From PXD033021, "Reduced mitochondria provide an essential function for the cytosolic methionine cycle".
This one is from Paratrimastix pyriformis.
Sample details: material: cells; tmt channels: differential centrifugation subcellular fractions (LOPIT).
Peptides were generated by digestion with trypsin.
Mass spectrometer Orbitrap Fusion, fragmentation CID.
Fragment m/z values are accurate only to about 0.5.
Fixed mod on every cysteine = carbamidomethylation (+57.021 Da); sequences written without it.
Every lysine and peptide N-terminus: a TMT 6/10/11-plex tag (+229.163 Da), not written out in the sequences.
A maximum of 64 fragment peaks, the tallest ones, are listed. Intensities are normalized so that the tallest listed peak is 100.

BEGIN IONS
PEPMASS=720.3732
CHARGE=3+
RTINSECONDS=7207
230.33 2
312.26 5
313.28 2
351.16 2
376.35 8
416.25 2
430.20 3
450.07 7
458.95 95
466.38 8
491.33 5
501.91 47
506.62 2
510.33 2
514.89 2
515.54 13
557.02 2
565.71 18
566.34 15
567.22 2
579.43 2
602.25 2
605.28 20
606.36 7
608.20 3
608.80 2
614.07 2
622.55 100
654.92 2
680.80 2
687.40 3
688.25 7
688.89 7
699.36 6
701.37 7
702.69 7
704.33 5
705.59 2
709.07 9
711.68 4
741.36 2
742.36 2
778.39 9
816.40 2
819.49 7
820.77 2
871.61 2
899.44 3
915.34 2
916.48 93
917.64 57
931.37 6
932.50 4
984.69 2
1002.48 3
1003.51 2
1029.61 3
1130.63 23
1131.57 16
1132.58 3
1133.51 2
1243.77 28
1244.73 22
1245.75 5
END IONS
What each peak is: 376.35 y(1) +K, 491.33 y(2) +D, 605.28 y(3) +N, 704.33 y(4) +V, 819.49 y(5) +D, 916.48 y(6) +P, 458.95 y(6)²⁺, 1029.61 y(7) +I, 515.54 y(7)²⁺, 579.43 y(8)²⁺ +Q, 701.37 b(4), 816.40 b(5) +D, 931.37 b(6) +D, 1002.48 b(7) +A, 501.91 b(7)²⁺, 1130.63 b(8) +Q, 565.71 b(8)²⁺, 1243.77 b(9) +I, 622.55 b(9)²⁺, 687.40 y(4)-NH3, 899.44 y(6)-NH3, 606.36 y(3) isotope, 917.64 y(6) isotope, 932.50 b(6) isotope, 1003.51 b(7) isotope, 1131.57 b(8) isotope, 1244.73 b(9) isotope
Candidates:
  ADWVDDAQIPDVNDK [confident]
Elemental formula: C89[13C]8H149N21[15N]2O32 | Theoretical neutral mass: 2158.0948 Da | Share of listed intensity explained: 81% | From protein: Calnexin 1 (PAPYR_8154, A0ABQ8UFE8) | Position in protein: 256-270 | Species: Paratrimastix pyriformis | Observed mass: 2158.098 Da | Cleavage: one end was not made by the enzyme | Residues the ladder does not order: A1-V4